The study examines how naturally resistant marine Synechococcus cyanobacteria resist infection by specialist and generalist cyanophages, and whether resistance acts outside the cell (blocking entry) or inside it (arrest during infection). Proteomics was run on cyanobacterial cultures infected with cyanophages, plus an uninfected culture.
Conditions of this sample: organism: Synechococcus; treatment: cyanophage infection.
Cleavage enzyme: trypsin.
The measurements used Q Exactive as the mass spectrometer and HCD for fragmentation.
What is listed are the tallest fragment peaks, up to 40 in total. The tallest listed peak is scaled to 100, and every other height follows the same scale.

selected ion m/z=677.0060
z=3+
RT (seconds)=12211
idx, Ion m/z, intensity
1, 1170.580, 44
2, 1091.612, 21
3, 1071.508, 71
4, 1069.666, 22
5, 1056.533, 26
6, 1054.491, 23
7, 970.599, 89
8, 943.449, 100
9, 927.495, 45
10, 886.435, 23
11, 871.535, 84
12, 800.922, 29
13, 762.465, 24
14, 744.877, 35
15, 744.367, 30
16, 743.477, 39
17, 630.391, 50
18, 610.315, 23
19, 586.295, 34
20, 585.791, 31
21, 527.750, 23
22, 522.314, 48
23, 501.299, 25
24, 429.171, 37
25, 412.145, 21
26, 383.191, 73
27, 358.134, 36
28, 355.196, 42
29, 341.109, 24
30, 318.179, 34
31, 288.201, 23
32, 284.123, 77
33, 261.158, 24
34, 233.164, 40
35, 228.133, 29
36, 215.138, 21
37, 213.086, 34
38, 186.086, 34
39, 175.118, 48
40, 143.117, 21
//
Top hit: DNQALFGIVQGGC(cam)FPHLR - 99%
PTMs: carbamidomethylation on C13 | Elemental formula: C90H137N27O25S | Theoretical neutral mass: 2028.0000 Da | Precursor mass error: -1.9 ppm | Explained intensity: 42% | Bond coverage: 9 of 17 | Order not fixed by the main ion series: D1-Q3, L5-I8, G12-F14, P15-H16
Marked peaks: 943.45 -> y8; 1071.51 -> y9; 175.12 -> y1; 522.31 -> y4; 1170.58 -> y10; 429.17 -> b4; 358.13 -> b3; 318.18 -> internal LFG; 586.30 -> y10++ isotope; 585.79 -> y10++; 800.92 -> y14++; 341.11 -> b3-NH3; 527.75 -> y9-NH3++; 288.20 -> y2; 886.44 -> y7; 1054.49 -> y9-NH3; 412.15 -> b4-NH3